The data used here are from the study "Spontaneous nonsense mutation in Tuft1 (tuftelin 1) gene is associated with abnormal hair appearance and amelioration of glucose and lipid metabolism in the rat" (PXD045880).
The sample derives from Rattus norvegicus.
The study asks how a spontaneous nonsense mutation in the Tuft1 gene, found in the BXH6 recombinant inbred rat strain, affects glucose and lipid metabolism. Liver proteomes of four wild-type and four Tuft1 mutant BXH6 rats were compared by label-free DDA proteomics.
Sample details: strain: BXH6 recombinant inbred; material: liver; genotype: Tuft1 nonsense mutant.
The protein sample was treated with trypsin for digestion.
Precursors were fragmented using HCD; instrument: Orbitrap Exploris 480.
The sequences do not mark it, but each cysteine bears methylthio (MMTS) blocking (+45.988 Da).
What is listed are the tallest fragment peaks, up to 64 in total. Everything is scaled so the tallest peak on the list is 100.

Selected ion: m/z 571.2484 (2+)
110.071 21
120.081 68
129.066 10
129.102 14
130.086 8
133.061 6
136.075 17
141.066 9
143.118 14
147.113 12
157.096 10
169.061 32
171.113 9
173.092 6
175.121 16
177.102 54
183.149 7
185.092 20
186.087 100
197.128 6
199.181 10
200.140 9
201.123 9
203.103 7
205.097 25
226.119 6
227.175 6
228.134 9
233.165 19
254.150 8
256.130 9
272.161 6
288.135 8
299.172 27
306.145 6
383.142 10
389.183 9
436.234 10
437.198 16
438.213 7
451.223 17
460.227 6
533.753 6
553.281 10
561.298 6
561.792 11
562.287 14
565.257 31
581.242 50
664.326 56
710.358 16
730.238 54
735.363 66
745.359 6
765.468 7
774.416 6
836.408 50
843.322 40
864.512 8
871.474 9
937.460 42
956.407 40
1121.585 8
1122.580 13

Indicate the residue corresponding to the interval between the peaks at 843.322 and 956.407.
The gap equals 113.085 and corresponds to leucine or isoleucine (L/I), which has a residue mass of 113.084.

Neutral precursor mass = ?
With 1.00728 as the proton mass, (m/z − 1.00728) × 2 = 1140.482 Da.

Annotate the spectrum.
| m/z | ion |
|---|---|
| 147.113 | y1 +K |
| 383.142 | y3 +CS |
| 581.242 | y5 +PT |
| 730.238 | y6 +C |
| 843.322 | y7 +L |
| 956.407 | y8 +L |
| 186.087 | b2 +GQ |
| 299.172 | b3 +L |
| 129.102 | y1-18 |
| 130.086 | y1-17 |
| 169.061 | b2-17 |

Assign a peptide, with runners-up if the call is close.
GQLLCPTCSK (confidence 99%)
Probable second peptide in the scan: GFTTAVQCLR [z=2] - b2 205.097, b3 306.145, y3 437.198, y4 565.257, y5 664.326, y6 735.363, y7 836.408, y8 937.460